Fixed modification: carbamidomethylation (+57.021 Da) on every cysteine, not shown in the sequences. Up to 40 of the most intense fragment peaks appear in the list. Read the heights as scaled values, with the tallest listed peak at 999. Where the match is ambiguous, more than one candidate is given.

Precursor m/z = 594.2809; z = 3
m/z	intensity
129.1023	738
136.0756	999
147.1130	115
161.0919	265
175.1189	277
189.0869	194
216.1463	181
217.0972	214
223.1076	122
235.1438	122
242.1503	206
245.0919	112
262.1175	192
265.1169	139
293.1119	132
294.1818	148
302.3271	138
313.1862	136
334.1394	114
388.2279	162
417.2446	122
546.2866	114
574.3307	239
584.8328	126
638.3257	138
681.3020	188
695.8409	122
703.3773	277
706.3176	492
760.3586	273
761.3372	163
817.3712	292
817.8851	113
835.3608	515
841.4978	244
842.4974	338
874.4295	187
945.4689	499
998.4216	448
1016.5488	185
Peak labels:
y1	175.1189
y3	388.2279
y5	574.3307
y6	703.3773
y9	1016.5488
y11 2+	638.3257
y12 2+	695.8409
y13 2+	760.3586
y14 2+	817.3712
b2	262.1175
b2-NH3	245.0919
internal VVN	313.1862
Putative IDs:
- FNEDCVANKESVVNR - 99%
Modifications: only the fixed ones
Calculated monoisotopic mass: 1779.8210 Da
Mass error: -0.1 ppm
Share of listed intensity explained: 25%
Bond coverage: 9 of 14
Protein match: ATP-dependent carboxylate-amine ligase/ ATP-grasp domain protein (QR46_2920, A0A132NSM3)
Residues: 849-863
Observed mass: 1779.821 Da
Order not fixed by the main ion series: C5-V6, A7-K9, S11-V12, V13-N14
Probably co-isolated: TSYECELER (2+, m/z 593.76): b2 189.0869, y3 417.2446, y4 546.2866, y5 706.3176, y6 835.3608, y7 998.4216

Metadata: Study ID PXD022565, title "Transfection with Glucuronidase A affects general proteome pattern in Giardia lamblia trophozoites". Biological source: Giardia duodenalis assemblage B. Trophozoite pellets lysed in 8 M urea, reduced, alkylated, acetone precipitated, trypsin digested; 500 ng injected in triplicate on EASY-nLC 1000 C18 60 min gradient, Q Exactive HF, top-15 data-dependent acquisition. The sample: strain: WBC6; material: trophozoites; genotype: wild type (untransfected); medium: modified TYI-S-33. The digesting enzyme was trypsin. Mass spectrometer Q Exactive HF, fragmentation HCD.